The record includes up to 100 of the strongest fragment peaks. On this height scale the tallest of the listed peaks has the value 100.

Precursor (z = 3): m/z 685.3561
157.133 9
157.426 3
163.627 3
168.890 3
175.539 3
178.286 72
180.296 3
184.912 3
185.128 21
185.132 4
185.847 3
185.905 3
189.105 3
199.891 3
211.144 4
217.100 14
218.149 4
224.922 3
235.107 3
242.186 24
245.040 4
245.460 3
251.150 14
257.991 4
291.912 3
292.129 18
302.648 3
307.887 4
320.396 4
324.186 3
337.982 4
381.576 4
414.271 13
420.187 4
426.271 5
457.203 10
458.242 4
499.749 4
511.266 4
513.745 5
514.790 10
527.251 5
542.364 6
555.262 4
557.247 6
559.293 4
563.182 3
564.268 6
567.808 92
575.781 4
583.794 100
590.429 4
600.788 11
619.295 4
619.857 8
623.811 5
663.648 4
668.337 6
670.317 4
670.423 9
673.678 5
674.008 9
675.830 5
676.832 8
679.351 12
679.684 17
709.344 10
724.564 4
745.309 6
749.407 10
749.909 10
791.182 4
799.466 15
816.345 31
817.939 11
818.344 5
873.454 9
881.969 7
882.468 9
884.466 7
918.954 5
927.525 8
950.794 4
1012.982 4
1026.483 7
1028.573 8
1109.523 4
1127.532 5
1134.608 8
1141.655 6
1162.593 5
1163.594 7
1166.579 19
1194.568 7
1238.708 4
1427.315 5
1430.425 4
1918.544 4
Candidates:
* YQQHGMAPLTQEQKPVAK	0.99
Modified residues: none
Chemical formula: C90H144N26O27S
Error: +2.4 ppm
Share of listed intensity explained: 32%
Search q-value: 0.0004
Species: Escherichia coli
Observed mass: 2053.046 Da
Residues whose order the peaks leave open: Y1-Q2, G5-M6, P15-V16, A17-K18
Ion assignments: 816.345 [b7] | 292.129 [b2] | 679.684 [p-NH3^3] | 799.466 [y7] | 414.271 [y4] | 679.351 [p-H2O^3] | 817.939 [y15^2] | 457.203 [b8^2] | 749.909 [y14^2 isotope] | 749.407 [y14^2] | 514.790 [y9^2] | 873.454 [y16-NH3^2] | 670.423 [y6] | 882.468 [y16^2 isotope] | 927.525 [y8] | 619.857 [y11^2] | 1028.573 [y9] | 881.969 [y16^2] | 1026.483 [b9] | 557.247 [b4] | 564.268 [b10^2] | 1141.655 [y10] | 542.364 [y5] | 745.309 [b6] | 1127.532 [b10] | 918.954 [b16^2] | 513.745 [b9^2] | 1109.523 [b10-H2O] | 1238.708 [y11] | 619.295 [b11-H2O^2] | 218.149 [y2] | 555.262 [b10-H2O^2] | 420.187 [b3]

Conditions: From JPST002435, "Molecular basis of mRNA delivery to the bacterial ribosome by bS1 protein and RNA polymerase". The specimen is from Escherichia coli. The study examines how the 30S ribosomal subunit is recruited to mRNAs by ribosomal protein bS1 and RNA polymerase, combining cryo-EM, single-molecule fluorescence and whole-cell cross-linking mass spectrometry. These runs are peptide size-exclusion fractions of one cross-linked E. coli sample enriched by RNA polymerase (RpoB) pull-down, each injected once or twice. Sample conditions: fraction: peptide SEC fraction 11. Protease used: trypsin. Spectra from Orbitrap Fusion Lumos.